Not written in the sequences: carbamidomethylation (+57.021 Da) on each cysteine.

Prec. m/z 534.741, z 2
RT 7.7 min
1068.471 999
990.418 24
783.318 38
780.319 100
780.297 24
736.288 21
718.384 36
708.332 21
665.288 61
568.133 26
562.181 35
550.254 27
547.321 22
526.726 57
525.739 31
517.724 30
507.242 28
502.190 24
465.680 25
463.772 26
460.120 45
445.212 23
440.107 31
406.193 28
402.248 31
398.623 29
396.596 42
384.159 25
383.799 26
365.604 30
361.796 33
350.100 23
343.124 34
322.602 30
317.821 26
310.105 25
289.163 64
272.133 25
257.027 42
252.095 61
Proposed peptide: RETYDDNR (confident, 98%)
Mods: none; Elemental formula: C42H65N15O18; Calculated monoisotopic mass: 1067.4632 Da; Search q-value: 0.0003; From protein: TonB-dependent outer membrane receptor (CCNA_01034, A0A0H3C8G9); Residues: 662-669; Taxon: Caulobacter vibrioides; Precursor neutral mass: 1067.467 Da; Order taken from the database: R1-E2, T3-Y4, N7-R8
Labelled peaks: y2-NH3 (272.133), y2 (289.163), y4-NH3 (502.190), p-H2O^2 (525.739), b4 (550.254), b5 (665.288), b6 (780.319), y6 (783.318), p (1068.471)

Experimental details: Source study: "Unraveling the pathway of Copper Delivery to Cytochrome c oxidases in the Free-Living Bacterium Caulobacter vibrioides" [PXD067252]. This one is from Caulobacter vibrioides NA1000. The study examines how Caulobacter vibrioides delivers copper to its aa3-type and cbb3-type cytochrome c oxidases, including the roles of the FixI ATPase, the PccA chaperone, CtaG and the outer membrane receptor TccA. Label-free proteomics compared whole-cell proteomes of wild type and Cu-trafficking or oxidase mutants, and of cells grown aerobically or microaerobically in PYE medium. Sample conditions: strain: NA1000; material: whole cells. Digestion was done with trypsin. Data acquired on timsTOF Pro.